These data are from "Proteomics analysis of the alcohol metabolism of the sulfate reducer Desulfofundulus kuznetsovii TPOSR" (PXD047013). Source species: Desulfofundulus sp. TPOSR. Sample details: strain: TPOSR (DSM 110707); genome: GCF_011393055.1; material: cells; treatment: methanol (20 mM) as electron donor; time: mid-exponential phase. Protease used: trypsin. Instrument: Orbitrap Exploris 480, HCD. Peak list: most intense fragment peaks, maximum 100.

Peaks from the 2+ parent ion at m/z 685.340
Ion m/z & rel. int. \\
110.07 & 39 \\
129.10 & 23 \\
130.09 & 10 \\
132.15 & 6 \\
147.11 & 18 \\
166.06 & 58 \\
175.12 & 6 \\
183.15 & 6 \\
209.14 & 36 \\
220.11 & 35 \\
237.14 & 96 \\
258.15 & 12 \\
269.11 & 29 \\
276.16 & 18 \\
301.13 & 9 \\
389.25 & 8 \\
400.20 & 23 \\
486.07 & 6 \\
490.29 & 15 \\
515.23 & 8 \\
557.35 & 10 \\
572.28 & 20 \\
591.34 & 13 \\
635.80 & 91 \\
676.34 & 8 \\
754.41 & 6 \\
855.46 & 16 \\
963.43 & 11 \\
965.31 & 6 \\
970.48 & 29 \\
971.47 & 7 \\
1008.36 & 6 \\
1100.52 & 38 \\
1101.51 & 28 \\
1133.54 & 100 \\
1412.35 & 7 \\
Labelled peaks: 110.07 is H immonium | 129.10 is y1-H2O | 130.09 is y1-NH3 | 147.11 is y1 | 209.14 is a2 | 237.14 is b2 | 258.15 is y2-H2O | 276.16 is y2 | 301.13 is int. HY | 389.25 is y3 | 400.20 is b3 | 490.29 is y4 | 515.23 is b4 | 591.34 is y5 | 635.80 is y10 2+ | 676.34 is precursor-H2O 2+ | 754.41 is y6 | 855.46 is y7 | 963.43 is b8-H2O | 970.48 is y8 | 1133.54 is y9
Top hit: VHYDTYTTIEK [very strong]
Mods: none
Formula: C62H92N14O21
Calculated mass: 1368.6561 Da
Intensity explained: 69%
Bonds covered: 10 of 10
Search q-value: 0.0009
Neutral mass: 1368.665 Da
Residues the ladder does not order: none